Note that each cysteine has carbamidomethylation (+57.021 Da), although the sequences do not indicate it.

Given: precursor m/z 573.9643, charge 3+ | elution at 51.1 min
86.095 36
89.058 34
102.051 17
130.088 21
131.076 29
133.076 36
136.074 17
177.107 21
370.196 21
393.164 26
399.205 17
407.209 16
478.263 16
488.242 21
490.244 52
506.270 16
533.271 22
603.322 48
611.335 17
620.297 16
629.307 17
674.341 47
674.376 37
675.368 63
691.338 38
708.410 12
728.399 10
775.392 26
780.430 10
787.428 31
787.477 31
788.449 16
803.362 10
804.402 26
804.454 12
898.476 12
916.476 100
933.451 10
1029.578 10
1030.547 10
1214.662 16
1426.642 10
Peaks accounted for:
y4	490.244
y6 +AL	674.376
y9 +LEL	1029.578
y11 +NA	1214.662
b5	506.270
b6 +N	620.297
b7 +A	691.338
b9 +LE	933.451
y1-NH3	130.088
y8-H2O	898.476
b5-H2O	488.242
a5	478.263
imm L/I	86.095
imm Y	136.074
Rank 1: SAYALNALELALN(deam)DLK - more likely than not
Precursor neutral mass: 1718.871 Da

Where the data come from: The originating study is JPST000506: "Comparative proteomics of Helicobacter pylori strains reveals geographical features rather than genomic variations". Sample details: organism: Helicobacter pylori. The peptides come from proteins digested with trypsin.